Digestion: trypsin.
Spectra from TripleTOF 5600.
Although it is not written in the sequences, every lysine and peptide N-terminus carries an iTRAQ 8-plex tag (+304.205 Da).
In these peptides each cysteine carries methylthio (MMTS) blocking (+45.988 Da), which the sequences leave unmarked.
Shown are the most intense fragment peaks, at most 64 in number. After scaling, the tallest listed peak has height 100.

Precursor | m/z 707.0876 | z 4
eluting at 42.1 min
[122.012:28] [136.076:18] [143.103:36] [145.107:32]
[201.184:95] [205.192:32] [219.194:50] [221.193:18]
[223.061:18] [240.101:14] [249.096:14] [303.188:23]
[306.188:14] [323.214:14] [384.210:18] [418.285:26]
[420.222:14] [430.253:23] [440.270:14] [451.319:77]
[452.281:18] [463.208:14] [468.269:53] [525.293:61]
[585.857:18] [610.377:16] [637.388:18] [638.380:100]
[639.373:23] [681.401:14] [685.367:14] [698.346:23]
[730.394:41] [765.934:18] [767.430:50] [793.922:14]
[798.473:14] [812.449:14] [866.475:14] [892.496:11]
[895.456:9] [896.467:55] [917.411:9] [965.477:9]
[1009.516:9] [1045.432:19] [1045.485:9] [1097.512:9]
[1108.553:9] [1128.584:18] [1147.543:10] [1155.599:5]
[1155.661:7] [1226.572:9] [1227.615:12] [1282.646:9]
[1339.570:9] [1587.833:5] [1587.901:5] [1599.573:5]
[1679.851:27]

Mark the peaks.
y1+ +K	451.319
y5++	585.857
y8++ +SSD	730.394
y10+ +CA	1679.851
b1+ +Y	468.269
b2+ +G	525.293
b3+ +L	638.380
b4+ +E	767.430
b5+ +E	896.467
a3+	610.377
Y immonium	136.076

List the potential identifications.
YGLEECTCASSDGKDDK (confidence 99%)

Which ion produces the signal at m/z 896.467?
Peak m/z 896.467 -> b5+: the first 5 residues (YGLEE), charge 1+.

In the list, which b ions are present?
b1, b2, b3, b4 and b5.